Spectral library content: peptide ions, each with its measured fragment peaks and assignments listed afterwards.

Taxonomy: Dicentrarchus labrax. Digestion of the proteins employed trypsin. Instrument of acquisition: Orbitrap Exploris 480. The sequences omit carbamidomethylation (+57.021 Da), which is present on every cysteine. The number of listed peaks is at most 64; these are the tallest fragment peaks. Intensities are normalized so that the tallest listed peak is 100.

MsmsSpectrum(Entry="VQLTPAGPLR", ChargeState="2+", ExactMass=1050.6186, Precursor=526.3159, mz=[120.081, 129.102, 130.086, 136.076, 141.102, 145.097, 147.113, 155.081, 155.118, 169.096, 173.092, 173.128, 175.119, 183.113, 185.164, 187.144, 194.081, 197.128, 198.087, 200.139, 201.123, 207.113, 211.107, 215.139, 216.098, 228.134, 235.107, 242.150, 265.118, 283.176, 293.112, 299.138, 305.687, 318.145, 325.187, 326.171, 327.133, 341.219, 343.201, 425.250, 440.182, 442.273, 459.271, 467.778, 504.227, 513.315, 558.338, 593.348, 610.367, 621.350, 622.345, 660.329, 667.388, 711.415, 720.419, 721.414, 726.358, 749.370, 759.366, 780.474, 806.492, 824.499, 935.532, 952.547], y=[22, 28, 7, 75, 3, 29, 11, 3, 4, 3, 12, 8, 15, 3, 4, 5, 6, 4, 4, 11, 4, 8, 23, 11, 6, 86, 4, 6, 5, 5, 3, 13, 13, 3, 4, 5, 4, 16, 4, 4, 4, 10, 3, 8, 4, 5, 3, 6, 99, 4, 7, 6, 8, 48, 5, 8, 4, 3, 4, 3, 7, 100, 8, 3], annotation=["", "", "", "", "int(PA-CO)", "", "", "int(GP)", "", "int(PA)", "", "", "y1+", "", "", "int(LT-CO)", "", "int(LT-H2O)", "", "a2+", "", "", "b2-NH3+", "int(LT)", "", "b2+", "", "int(QL)", "", "", "", "", "y6++", "", "int(QLT-H2O)", "", "", "b3+", "int(QLT)", "y4-NH3+", "", "", "", "y9-H2O++", "", "y5+", "", "", "", "", "", "", "", "y7+", "", "", "", "", "", "", "y8-H2O+", "y8+", "y9-NH3+", ""])
Estimated confidence: near certain

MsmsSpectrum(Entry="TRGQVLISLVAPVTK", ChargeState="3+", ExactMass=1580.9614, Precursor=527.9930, mz=[120.081, 129.102, 136.076, 147.113, 169.134, 173.129, 175.119, 185.091, 185.165, 187.144, 197.129, 199.181, 201.124, 213.087, 213.160, 215.139, 226.119, 227.176, 233.129, 244.130, 248.161, 257.659, 288.203, 296.197, 314.202, 443.237, 444.283, 487.305, 512.780, 514.312, 515.320, 519.284, 521.786, 542.305, 562.322, 571.322, 581.268, 612.841, 614.390, 621.845, 627.398, 632.846, 650.363, 655.389, 663.385, 669.381, 678.386, 694.352, 695.379, 727.476, 740.485, 768.482, 810.455, 814.506, 837.496, 841.420, 855.510, 925.479, 926.482, 927.581, 941.506, 1024.556, 1042.563, 1141.635], y=[34, 73, 54, 15, 10, 47, 30, 11, 34, 16, 27, 100, 33, 8, 16, 36, 9, 31, 10, 8, 22, 14, 64, 14, 12, 15, 61, 10, 11, 13, 40, 8, 9, 58, 9, 11, 10, 15, 47, 13, 15, 10, 29, 71, 12, 22, 20, 11, 11, 14, 9, 15, 22, 47, 22, 29, 14, 28, 29, 11, 8, 18, 19, 9], annotation=["", "y1-H2O+", "", "y1+", "", "", "", "", "", "", "", "", "", "", "", "", "", "", "", "", "y2+", "", "", "", "", "b4+", "y4+", "", "", "a5+", "y5+", "", "", "b5+", "", "", "", "", "y6+", "", "a6+", "", "", "b6+", "", "", "", "", "", "y7+", "a7+", "b7+", "", "y8+", "b8-H2O+", "", "b8+", "", "", "y9+", "", "", "", ""])
Estimated confidence: near certain